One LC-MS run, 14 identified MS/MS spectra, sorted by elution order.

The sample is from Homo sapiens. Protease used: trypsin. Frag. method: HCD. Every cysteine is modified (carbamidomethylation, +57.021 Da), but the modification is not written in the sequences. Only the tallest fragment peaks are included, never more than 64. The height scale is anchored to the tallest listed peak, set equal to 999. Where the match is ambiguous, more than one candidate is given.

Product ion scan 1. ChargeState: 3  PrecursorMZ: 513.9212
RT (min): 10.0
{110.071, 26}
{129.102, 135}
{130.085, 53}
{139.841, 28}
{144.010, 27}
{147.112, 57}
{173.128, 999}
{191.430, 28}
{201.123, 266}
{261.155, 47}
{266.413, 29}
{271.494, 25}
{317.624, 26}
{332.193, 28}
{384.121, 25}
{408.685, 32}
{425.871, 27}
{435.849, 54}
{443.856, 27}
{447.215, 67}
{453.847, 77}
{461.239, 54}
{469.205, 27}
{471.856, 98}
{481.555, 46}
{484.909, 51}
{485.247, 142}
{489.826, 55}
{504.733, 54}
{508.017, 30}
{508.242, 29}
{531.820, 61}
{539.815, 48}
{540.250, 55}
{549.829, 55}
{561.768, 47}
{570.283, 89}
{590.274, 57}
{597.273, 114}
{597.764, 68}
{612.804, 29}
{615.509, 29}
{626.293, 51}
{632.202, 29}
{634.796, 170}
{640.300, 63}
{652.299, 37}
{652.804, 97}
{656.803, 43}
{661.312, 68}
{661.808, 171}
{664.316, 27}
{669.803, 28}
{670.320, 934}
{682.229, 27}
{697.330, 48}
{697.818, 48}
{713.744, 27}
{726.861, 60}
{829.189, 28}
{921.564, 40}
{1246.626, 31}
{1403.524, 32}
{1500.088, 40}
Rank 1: SLAEQRQHEEANK 0.99
Labelled peaks: 173.128 is a2+, 670.320 is y11++, 201.123 is b2+, 661.808 is y11-NH3++, 634.796 is y10++, 485.247 is AEQR internal, 129.102 is y1-H2O+, 570.283 is y9++, 661.312 is y11-H2O++, 447.215 is y11+++, 640.300 is b11++, 726.861 is y12++, 590.274 is y5+, 147.112 is y1+, 461.239 is y4+, 130.085 is y1-NH3+, 626.293 is y10-NH3++, 484.909 is y12+++, 697.330 is b12++, 261.155 is y2+, 561.768 is y9-NH3++, 508.242 is precursor-NH3+++, 332.193 is y3+, 110.071 is H immonium

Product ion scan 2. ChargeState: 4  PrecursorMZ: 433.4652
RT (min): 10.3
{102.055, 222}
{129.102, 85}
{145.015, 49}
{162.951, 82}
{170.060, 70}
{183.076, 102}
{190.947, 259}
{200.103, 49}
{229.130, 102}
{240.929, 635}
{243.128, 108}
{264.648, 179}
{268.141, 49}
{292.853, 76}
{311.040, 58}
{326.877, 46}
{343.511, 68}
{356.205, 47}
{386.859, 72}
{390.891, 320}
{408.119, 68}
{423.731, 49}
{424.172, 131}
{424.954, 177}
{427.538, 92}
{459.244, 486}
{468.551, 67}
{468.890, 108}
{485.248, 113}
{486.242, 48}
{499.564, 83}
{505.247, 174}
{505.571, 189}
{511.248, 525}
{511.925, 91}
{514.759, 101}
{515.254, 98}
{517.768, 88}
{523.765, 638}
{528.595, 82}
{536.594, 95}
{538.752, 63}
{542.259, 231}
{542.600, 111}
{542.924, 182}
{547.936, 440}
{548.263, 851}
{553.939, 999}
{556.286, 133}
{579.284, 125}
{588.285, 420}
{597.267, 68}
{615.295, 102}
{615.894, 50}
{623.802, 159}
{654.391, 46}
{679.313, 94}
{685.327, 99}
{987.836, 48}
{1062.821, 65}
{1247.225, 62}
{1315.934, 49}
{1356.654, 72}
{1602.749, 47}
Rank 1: AQREAEEAEREERK 0.99
Labelled peaks: 553.939 is y13+++, 523.765 is y8++, 511.248 is y12+++, 459.244 is y7++, 588.285 is y9++, 102.055 is E immonium, 623.802 is y10++, 556.286 is b5+, 579.284 is y9-H2O++, 485.248 is b4+, 243.128 is b4++, 183.076 is b2-NH3+, 615.295 is y10-NH3++, 514.759 is y8-H2O++, 685.327 is b6+, 515.254 is y8-NH3++, 679.313 is y11-H2O++, 129.102 is y1-H2O+, 200.103 is b2+, 423.731 is y6++, 356.205 is b3+

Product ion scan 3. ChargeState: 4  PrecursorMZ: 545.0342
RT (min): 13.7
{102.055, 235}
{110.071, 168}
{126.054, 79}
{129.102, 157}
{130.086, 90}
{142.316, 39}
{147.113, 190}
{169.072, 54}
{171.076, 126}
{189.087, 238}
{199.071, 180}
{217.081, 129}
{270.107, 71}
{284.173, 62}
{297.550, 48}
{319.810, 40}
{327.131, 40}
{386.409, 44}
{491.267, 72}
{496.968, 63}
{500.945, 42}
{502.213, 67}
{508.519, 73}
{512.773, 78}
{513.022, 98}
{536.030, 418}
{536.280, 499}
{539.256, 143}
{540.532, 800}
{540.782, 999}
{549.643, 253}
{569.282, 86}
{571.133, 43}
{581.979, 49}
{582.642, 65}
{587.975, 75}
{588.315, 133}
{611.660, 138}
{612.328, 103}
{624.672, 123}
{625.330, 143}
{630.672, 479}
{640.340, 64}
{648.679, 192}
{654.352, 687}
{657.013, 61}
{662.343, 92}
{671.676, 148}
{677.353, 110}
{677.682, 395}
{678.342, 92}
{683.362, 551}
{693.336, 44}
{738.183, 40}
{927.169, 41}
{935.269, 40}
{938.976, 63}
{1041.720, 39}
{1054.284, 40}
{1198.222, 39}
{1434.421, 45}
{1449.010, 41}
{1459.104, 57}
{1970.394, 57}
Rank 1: ESAGADTRPTVRPRNDVAHK 0.90
Labelled peaks: 540.782 is precursor-NH3++++, 540.532 is precursor-H2O++++, 654.352 is y18+++, 683.362 is y19+++, 630.672 is y17+++, 677.682 is b19+++, 549.643 is y14+++, 189.087 is a2+, 102.055 is a1+, 147.113 is y1+, 199.071 is b2-H2O+, 110.071 is H immonium, 129.102 is y1-H2O+, 611.660 is y16+++, 217.081 is b2+, 513.022 is y19++++ 13C, 130.086 is y1-NH3+, 512.773 is y19++++, 270.107 is b3-H2O+, 938.976 is b18-NH3++, 284.173 is y2+, 327.131 is b4-H2O+

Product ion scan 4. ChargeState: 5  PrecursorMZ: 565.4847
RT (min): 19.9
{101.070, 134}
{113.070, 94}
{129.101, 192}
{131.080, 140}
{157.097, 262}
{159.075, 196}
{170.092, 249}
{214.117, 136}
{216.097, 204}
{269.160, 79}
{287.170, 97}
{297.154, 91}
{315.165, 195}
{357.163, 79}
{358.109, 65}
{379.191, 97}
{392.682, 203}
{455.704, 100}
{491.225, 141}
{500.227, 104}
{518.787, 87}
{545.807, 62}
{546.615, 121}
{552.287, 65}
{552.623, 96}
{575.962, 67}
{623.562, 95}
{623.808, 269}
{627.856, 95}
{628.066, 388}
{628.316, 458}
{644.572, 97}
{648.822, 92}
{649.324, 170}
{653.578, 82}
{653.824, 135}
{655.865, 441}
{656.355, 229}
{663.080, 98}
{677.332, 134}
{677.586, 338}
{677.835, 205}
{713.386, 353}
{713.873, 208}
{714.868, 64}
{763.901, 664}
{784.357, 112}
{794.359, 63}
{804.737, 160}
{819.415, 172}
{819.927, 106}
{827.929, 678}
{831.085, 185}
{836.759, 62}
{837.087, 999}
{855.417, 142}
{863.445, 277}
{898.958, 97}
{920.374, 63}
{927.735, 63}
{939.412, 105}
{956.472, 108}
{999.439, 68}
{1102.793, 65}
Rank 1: VGGTPSREQDAAQTDGLRTTTSYQRK 0.90
Labelled peaks: 837.087 is y22+++, 827.929 is y14++, 763.901 is y13++, 655.865 is y11++, 713.386 is y12++, 863.445 is y15++, 157.097 is b2+, 216.097 is GGT internal, 159.075 is GT internal, 315.165 is b4+, 129.101 is a2+, 819.415 is y14-NH3++, 804.737 is y21+++, 131.080 is GT-CO internal, 214.117 is b3+, 101.070 is Q immonium, 956.472 is y17++, 287.170 is a4+, 898.958 is y16++, 552.623 is y14+++ 13C, 297.154 is b4-H2O+, 575.962 is y15+++, 552.287 is y14+++

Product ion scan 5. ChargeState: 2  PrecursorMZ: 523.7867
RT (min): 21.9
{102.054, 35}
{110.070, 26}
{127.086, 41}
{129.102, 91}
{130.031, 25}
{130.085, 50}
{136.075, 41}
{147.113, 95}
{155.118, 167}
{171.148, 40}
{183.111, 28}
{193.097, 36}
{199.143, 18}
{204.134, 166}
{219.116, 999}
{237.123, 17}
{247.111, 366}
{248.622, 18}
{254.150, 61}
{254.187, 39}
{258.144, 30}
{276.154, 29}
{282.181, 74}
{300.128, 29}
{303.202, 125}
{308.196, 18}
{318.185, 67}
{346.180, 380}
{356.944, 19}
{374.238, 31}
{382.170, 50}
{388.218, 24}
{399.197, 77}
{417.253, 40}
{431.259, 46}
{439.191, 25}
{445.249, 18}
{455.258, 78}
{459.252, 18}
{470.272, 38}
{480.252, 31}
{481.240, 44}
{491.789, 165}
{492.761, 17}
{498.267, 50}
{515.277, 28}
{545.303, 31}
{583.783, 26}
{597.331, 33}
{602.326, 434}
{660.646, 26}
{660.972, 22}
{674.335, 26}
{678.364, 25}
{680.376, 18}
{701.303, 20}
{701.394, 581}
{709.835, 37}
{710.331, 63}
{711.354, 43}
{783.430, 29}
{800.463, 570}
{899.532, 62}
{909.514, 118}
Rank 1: M(ox)VVVGNGAVGK 0.99
Labelled peaks: 219.116 is a2+, 701.394 is y8+, 800.463 is y9+, 602.326 is y7+, 346.180 is b3+, 247.111 is b2+, 204.134 is y2+, 491.789 is precursor-CH4SO++, 303.202 is y3+, 147.113 is y1+, 129.102 is y1-H2O+, 282.181 is b3-CH4SO+, 318.185 is a3+, 899.532 is y10+, 130.085 is y1-NH3+, 431.259 is y5+, 171.148 is VV-CO internal, 417.253 is a4+, 545.303 is y6+, 374.238 is y4+, 300.128 is GNGA internal, 783.430 is y9-NH3+, 515.277 is precursor-NH3++, 199.143 is VV internal, 445.249 is b4+, 680.376 is b8-CH4SO+

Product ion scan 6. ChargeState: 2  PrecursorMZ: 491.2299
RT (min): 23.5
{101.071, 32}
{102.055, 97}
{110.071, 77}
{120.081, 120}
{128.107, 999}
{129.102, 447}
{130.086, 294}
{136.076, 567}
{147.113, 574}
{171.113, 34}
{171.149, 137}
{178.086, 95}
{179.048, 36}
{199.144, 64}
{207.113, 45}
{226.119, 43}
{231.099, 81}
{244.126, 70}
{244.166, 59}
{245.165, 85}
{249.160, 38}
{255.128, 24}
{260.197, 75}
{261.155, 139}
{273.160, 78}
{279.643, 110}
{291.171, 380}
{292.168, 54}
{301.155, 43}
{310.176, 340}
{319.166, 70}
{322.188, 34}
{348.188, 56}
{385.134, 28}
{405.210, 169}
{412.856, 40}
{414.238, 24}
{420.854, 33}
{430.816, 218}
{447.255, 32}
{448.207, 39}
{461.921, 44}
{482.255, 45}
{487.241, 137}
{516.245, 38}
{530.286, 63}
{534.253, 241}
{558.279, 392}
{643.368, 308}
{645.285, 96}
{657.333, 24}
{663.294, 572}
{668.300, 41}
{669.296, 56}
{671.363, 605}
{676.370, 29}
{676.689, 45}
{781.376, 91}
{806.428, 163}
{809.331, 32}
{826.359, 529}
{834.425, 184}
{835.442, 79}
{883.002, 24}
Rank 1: (ac)-LYEEGSNK 0.99
Labelled peaks: 128.107 is a1+, 147.113 is y1+, 663.294 is y6+, 136.076 is Y immonium, 826.359 is y7+, 129.102 is y1-H2O+, 291.171 is a2+, 130.086 is y1-NH3+, 534.253 is y5+, 405.210 is y4+, 261.155 is y2+, 102.055 is E immonium, 645.285 is y6-H2O+, 319.166 is b2+, 348.188 is y3+, 301.155 is b2-H2O+, 448.207 is b3+, 516.245 is y5-H2O+, 809.331 is y7-NH3+

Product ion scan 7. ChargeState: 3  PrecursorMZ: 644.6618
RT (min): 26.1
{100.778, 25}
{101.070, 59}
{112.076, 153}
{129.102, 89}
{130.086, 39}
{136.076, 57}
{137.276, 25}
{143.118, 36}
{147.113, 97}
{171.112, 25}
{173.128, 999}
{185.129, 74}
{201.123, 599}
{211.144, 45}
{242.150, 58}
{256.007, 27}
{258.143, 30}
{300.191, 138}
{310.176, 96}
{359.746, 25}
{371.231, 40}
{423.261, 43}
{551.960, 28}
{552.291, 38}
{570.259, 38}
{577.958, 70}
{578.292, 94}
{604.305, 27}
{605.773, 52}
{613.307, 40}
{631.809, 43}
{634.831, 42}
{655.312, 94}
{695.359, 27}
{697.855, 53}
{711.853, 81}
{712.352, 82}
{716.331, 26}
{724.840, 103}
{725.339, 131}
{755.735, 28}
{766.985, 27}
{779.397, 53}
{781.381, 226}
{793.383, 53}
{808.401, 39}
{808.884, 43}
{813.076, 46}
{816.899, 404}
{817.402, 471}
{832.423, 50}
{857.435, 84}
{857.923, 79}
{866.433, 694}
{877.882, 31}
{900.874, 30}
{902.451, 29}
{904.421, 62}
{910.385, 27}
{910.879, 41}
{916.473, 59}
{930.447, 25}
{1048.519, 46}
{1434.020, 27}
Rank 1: TVVALCGQRDHASNIYK 0.99
Labelled peaks: 173.128 is a2+, 866.433 is y15++, 201.123 is b2+, 817.402 is y14++ 13C, 816.899 is y14++, 781.381 is y13++, 300.191 is b3+, 725.339 is y12++ 13C, 724.840 is y12++, 147.113 is y1+, 310.176 is y2+, 578.292 is y15+++ 13C, 129.102 is y1-H2O+, 857.435 is y15-H2O++, 857.923 is y15-NH3++, 185.129 is AL internal, 577.958 is y15+++, 101.070 is Q immonium, 136.076 is Y immonium, 832.423 is y7+, 423.261 is y3+, 371.231 is b4+, 130.086 is y1-NH3+, 552.291 is y9++, 143.118 is VA-CO internal, 716.331 is y12-NH3++, 171.112 is VA internal

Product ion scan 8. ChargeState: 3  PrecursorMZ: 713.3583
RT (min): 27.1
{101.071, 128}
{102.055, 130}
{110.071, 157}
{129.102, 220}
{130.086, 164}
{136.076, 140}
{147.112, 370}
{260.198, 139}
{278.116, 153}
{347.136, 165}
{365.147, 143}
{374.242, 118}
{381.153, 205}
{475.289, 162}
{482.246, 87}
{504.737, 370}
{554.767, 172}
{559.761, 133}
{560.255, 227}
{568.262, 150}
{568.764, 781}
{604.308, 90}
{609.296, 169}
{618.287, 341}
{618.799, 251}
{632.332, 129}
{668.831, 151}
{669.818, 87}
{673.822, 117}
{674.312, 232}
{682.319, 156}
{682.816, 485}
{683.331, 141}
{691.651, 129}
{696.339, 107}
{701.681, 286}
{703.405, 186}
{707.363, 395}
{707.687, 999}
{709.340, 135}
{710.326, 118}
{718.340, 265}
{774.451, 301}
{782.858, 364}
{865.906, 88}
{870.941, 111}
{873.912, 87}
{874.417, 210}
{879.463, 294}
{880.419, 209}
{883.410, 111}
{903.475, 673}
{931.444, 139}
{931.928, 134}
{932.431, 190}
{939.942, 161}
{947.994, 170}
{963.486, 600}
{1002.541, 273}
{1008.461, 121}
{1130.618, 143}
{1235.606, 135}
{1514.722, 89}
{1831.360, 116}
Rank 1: ENHNRTQQQVEAEVTNIK 0.99
Labelled peaks: 707.687 is precursor-NH3+++, 568.764 is b9++, 903.475 is y8+, 682.816 is b11++, 707.363 is precursor-H2O+++, 504.737 is b8++, 147.112 is y1+, 782.858 is b13++, 618.287 is b10++, 879.463 is y15++, 1002.541 is y9+, 718.340 is b12++, 674.312 is b11-NH3++, 560.255 is b9-NH3++, 129.102 is y1-H2O+, 874.417 is b15-NH3++, 880.419 is b7+, 381.153 is b3+, 703.405 is y6+, 947.994 is y16++, 609.296 is b10-H2O++, 130.086 is y1-NH3+, 475.289 is y4+, 939.942 is b16++, 110.071 is H immonium, 1130.618 is y10+, 260.198 is y2+, 709.340 is b12-H2O++, 1235.606 is b10+, 559.761 is b9-H2O++, 102.055 is a1+, 632.332 is y16+++, 101.071 is Q immonium, 1008.461 is b8+, 374.242 is y3+, 673.822 is b11-H2O++, 870.941 is y15-NH3++, 873.912 is b15-H2O++

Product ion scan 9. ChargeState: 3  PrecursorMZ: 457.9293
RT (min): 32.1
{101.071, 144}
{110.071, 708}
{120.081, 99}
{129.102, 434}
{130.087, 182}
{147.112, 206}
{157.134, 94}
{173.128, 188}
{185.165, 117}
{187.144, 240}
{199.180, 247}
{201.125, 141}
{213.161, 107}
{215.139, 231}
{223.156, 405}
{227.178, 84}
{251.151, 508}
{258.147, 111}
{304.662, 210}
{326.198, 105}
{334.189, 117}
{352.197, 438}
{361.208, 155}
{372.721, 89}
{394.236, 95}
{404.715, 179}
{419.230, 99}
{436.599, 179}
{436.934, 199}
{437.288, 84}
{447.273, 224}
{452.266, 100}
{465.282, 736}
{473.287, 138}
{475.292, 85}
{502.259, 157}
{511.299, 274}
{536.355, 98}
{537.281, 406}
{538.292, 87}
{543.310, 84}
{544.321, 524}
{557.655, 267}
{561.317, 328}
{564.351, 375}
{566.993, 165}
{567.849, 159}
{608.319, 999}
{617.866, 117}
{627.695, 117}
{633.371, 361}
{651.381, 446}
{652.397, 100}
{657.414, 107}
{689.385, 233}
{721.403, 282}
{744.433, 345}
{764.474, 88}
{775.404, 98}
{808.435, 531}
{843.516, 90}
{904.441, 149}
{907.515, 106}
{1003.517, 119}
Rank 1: HLTIVSLASRM(ox)K 0.99
Labelled peaks: 608.319 is y5+, 465.282 is b4+, 110.071 is H immonium, 808.435 is y7+, 544.321 is y5-CH4SO+, 251.151 is b2+, 651.381 is b6+, 352.197 is b3+, 129.102 is y1-H2O+, 537.281 is y4+, 223.156 is a2+, 564.351 is b5+, 633.371 is b6-H2O+, 744.433 is y7-CH4SO+, 561.317 is y10++, 721.403 is y6+, 187.144 is LT-CO internal, 215.139 is LT internal, 447.273 is b4-H2O+, 304.662 is y5++, 147.112 is y1+, 436.934 is precursor-CH4SO+++ 13C, 173.128 is SL-CO internal, 130.087 is y1-NH3+, 436.599 is precursor-CH4SO+++, 404.715 is y7++, 361.208 is y6++, 201.125 is SL internal, 185.165 is IV-CO internal, 617.866 is y11++, 334.189 is b3-H2O+, 213.161 is IV internal, 907.515 is y8+, 326.198 is b6++, 536.355 is a5+, 372.721 is y7-CH4SO++, 764.474 is b7+, 437.288 is a4+

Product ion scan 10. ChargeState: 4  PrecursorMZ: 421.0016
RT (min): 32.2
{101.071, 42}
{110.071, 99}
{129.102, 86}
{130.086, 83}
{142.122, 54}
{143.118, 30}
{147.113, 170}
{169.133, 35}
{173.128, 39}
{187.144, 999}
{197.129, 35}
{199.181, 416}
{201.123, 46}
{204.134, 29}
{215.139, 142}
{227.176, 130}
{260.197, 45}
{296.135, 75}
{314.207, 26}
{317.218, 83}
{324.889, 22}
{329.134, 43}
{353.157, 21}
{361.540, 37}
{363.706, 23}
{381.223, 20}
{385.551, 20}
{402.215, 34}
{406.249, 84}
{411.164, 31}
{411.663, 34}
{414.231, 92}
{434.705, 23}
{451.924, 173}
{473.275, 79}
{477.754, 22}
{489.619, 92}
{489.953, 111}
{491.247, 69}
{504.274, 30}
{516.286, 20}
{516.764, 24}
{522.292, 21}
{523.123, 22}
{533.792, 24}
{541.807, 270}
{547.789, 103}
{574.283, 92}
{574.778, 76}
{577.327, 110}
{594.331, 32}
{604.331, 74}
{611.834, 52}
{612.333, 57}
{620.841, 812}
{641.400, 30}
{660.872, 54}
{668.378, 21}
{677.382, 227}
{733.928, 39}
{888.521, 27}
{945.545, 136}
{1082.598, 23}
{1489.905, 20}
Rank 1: TILISAHGNSSRALLK 0.99
Labelled peaks: 187.144 is y3++, 620.841 is y12++, 199.181 is IL-CO internal, 541.807 is y10++, 677.382 is y13++, 451.924 is y13+++, 147.113 is y1+, 215.139 is b2+, 945.545 is y9+, 227.176 is IL internal, 489.953 is y14+++ 13C, 577.327 is y11++, 110.071 is H immonium, 489.619 is y14+++, 414.231 is y12+++, 129.102 is y1-H2O+, 130.086 is y1-NH3+, 473.275 is y9++, 296.135 is SAH internal, 612.333 is y12-NH3++, 611.834 is y12-H2O++, 201.123 is IS internal, 260.197 is y2+, 173.128 is IS-CO internal, 733.928 is y14++, 361.540 is y10+++, 197.129 is b2-H2O+, 888.521 is y8+, 314.207 is LIS internal, 1082.598 is y10+, 353.157 is SAHG internal, 668.378 is y13-H2O++

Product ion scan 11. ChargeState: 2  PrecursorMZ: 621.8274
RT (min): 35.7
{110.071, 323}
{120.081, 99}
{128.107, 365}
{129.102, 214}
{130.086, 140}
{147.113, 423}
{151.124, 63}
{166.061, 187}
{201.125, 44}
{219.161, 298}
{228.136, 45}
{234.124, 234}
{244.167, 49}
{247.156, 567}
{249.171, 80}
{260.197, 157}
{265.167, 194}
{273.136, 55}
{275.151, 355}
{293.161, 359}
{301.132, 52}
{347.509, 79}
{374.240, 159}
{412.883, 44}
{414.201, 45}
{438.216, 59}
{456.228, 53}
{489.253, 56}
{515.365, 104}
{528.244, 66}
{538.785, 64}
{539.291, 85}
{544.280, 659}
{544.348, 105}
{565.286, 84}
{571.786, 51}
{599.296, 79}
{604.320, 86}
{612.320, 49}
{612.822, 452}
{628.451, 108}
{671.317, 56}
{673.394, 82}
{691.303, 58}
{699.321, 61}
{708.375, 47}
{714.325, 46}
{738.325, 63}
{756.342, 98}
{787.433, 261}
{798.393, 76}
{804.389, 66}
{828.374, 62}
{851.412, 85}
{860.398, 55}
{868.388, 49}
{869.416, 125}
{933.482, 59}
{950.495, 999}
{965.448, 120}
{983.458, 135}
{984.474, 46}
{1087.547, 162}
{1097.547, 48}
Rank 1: (ac)-LHYNEGLNIK 0.99
Labelled peaks: 950.495 is y8+, 544.280 is y9++, 612.822 is precursor-H2O++, 147.113 is y1+, 128.107 is a1+, 293.161 is b2+, 275.151 is b2-H2O+, 110.071 is H immonium, 787.433 is y7+, 129.102 is y1-H2O+, 265.167 is a2+, 1087.547 is y9+, 374.240 is y3+, 260.197 is y2+, 130.086 is y1-NH3+, 983.458 is b8+, 869.416 is b7+, 965.448 is b8-H2O+, 544.348 is y5+, 851.412 is b7-H2O+, 673.394 is y6+, 738.325 is b6-H2O+, 438.216 is b3-H2O+, 273.136 is HY-CO internal, 456.228 is b3+, 301.132 is HY internal, 414.201 is NEGL internal, 228.136 is LN internal

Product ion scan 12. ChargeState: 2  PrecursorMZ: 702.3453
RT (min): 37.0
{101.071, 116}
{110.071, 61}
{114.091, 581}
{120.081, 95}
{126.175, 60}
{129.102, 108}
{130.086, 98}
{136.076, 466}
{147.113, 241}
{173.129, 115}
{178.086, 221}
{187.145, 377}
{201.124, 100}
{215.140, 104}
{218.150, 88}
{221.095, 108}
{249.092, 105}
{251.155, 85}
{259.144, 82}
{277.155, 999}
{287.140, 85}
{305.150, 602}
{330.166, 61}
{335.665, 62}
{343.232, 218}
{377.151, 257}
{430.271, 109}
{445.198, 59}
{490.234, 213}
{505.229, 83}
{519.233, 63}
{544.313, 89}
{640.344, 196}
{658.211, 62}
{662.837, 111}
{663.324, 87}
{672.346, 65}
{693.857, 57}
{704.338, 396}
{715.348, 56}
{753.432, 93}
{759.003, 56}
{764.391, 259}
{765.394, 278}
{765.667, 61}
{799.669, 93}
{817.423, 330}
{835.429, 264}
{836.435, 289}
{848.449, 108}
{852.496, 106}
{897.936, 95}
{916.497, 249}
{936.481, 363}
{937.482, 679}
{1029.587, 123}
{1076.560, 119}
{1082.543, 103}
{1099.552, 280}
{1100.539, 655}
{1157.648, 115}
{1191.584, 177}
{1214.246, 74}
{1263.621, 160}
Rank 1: (ac)-VYYTAGYNSPVK 0.99
Labelled peaks: 277.155 is a2+, 305.150 is b2+, 114.091 is a1+, 136.076 is Y immonium, 936.481 is y9+, 817.423 is y8-H2O+, 1099.552 is y10+, 835.429 is y8+, 764.391 is y7+, 147.113 is y1+, 343.232 is y3+, 430.271 is y4+, 221.095 is GY internal, 129.102 is y1-H2O+, 130.086 is y1-NH3+, 544.313 is y5+, 287.140 is b2-H2O+

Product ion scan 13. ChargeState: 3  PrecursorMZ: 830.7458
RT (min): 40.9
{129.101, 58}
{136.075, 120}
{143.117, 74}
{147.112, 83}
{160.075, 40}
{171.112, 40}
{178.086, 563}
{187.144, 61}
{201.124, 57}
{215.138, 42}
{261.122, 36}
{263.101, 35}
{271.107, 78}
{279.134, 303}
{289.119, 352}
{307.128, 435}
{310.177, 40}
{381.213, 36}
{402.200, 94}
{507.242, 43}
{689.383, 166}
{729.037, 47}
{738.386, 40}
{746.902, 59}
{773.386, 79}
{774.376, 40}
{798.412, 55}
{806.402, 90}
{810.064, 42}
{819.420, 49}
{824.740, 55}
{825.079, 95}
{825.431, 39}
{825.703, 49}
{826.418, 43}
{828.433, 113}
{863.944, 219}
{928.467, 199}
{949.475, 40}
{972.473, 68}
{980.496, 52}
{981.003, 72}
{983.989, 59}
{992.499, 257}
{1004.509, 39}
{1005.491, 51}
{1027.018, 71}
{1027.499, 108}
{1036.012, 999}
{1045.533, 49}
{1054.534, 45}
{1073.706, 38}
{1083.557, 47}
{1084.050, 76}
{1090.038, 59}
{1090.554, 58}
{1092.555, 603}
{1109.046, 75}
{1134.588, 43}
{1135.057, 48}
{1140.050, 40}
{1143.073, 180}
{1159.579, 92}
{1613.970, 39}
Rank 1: (ac)-YTISQEAYDQRQDTVRSFLK 0.99
Labelled peaks: 1036.012 is y17++, 1092.555 is y18++, 178.086 is a1+, 307.128 is b2+, 289.119 is b2-H2O+, 279.134 is a2+, 992.499 is y16++, 863.944 is y14++, 928.467 is y15++, 1143.073 is y19++, 689.383 is y11++, 136.075 is Y immonium, 828.433 is y13++, 1027.499 is y17-NH3++, 825.079 is precursor-NH3+++, 402.200 is b3-H2O+, 147.112 is y1+, 1084.050 is y18-NH3++, 1027.018 is y17-H2O++, 187.144 is TI-CO internal, 746.902 is y12++, 983.989 is y16-NH3++, 129.101 is y1-H2O+, 201.124 is IS internal, 824.740 is precursor-H2O+++, 819.420 is y13-H2O++, 1083.557 is y18-H2O++, 507.242 is b4+, 215.138 is TI internal, 738.386 is y12-NH3++

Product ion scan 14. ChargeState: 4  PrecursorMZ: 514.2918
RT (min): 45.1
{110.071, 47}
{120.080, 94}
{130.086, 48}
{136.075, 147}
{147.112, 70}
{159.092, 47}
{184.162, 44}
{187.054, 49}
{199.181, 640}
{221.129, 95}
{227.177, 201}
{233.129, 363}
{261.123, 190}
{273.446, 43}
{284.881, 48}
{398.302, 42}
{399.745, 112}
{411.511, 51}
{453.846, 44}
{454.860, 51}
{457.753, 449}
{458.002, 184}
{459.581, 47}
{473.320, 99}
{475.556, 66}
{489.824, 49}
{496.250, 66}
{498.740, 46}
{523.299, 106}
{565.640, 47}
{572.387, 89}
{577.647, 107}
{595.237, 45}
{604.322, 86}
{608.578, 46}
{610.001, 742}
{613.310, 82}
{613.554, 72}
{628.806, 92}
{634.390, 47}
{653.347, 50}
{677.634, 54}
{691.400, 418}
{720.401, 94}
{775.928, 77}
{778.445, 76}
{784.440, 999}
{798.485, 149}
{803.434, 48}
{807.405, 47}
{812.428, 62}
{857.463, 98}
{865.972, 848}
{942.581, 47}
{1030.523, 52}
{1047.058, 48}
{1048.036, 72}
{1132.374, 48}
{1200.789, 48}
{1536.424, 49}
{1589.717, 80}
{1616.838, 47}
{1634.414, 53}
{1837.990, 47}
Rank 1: LLPYWNERIAPEVLRGK 0.99
Labelled peaks: 784.440 is y13++, 865.972 is y14++, 610.001 is y15+++, 199.181 is a2+, 457.753 is y15++++, 691.400 is y12++, 233.129 is PY-CO internal, 227.177 is b2+, 261.123 is PY internal, 458.002 is y15++++ 13C, 798.485 is y7+, 136.075 is Y immonium, 399.745 is y7++, 577.647 is y14+++, 523.299 is y13+++, 473.320 is y4+, 857.463 is y14-NH3++, 572.387 is y5+, 775.928 is y13-NH3++, 147.112 is y1+, 130.086 is y1-NH3+, 159.092 is W immonium, 634.390 is y11++